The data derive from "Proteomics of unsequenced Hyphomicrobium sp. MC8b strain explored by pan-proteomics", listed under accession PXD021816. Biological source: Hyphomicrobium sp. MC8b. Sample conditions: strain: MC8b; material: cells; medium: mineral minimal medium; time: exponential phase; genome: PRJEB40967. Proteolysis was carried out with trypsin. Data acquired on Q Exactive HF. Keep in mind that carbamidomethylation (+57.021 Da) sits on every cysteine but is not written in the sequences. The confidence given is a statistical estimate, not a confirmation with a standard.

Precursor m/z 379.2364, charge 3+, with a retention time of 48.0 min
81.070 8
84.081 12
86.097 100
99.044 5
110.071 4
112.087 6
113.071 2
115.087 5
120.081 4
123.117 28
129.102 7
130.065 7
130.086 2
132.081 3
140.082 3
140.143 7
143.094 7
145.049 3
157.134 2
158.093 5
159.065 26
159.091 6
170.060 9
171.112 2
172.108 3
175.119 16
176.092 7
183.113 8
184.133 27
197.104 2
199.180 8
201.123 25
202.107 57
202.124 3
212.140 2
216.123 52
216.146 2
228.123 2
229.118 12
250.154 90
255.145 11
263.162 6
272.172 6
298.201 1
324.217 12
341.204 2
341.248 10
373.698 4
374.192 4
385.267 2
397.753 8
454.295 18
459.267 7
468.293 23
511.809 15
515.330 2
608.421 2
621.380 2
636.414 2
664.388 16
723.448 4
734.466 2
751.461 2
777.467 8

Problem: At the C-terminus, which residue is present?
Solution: Arginine (R)

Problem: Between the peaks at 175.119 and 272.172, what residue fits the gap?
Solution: Taking the difference yields 97.053, in agreement with proline (P), residue mass 97.053.

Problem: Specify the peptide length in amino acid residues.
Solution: A total of 10 residues.

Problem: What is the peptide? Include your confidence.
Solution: {"LDLLGRPVPR": "99%"}

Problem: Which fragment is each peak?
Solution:
mz,ion
86.10,imm. L/I
201.12,a2+
468.29,y4+
454.30,y8++
664.39,y6-NH3+
175.12,y1+
511.81,y9++
229.12,b2+
255.15,y2-NH3+
777.47,y7-NH3+
397.75,y7++
112.09,imm. R-NH3
272.17,y2+
158.09,y1-NH3+

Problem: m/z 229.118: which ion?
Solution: Peak m/z 229.118 -> b2+: the first 2 residues (LD), charge 1+.

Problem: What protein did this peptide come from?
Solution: AAA ATPase domain-containing protein (SAMN04488557_0065, A0A1I7MTK4, Hyphomicrobium facile), residues 627 to 636 (not unique: other genes encoding it, 1).

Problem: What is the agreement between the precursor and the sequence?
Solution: The expected m/z is 379.2364, making the error 0.0 ppm.

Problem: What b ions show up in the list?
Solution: b2.